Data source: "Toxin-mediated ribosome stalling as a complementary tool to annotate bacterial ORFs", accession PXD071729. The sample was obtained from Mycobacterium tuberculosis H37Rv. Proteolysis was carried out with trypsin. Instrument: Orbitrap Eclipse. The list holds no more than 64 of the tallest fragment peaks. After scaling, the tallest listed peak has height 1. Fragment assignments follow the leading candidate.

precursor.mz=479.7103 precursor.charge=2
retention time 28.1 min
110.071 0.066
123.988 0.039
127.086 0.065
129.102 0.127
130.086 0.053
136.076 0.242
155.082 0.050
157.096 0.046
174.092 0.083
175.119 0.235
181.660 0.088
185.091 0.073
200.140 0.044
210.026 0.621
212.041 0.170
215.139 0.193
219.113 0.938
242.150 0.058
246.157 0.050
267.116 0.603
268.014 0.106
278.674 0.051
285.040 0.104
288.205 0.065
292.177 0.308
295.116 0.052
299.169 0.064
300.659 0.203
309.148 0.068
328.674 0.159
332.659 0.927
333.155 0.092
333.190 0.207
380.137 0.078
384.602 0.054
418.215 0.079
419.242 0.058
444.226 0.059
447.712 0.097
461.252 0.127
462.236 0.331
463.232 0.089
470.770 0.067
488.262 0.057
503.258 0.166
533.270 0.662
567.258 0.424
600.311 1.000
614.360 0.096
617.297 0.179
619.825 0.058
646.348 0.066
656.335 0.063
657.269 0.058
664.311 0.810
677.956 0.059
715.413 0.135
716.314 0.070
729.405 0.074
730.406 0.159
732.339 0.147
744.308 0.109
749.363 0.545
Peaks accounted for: 175.119 y1; 567.258 y5; 664.311 y6; 332.659 y6++; 295.116 b2; 503.258 y5-CH4SO; 600.311 y6-CH4SO; 300.659 y6-CH4SO++; 267.116 a2; 447.712 prec-CH4SO++; 136.076 imm. Y
Call: YMPSGM(+15.99)TR
Match confidence: very likely
Modifications: oxidation on M6 | Formula: C39H63N11O13S2 | Monoisotopic mass: 957.4048 Da | Explained intensity: 39% | Bond coverage: 3 of 7 | Source protein: Polyketide synthase Pks13 (pks13, I6X8D2) | Protein positions: 1218-1225 | Taxon: Mycobacterium tuberculosis | Neutral mass: 957.406 Da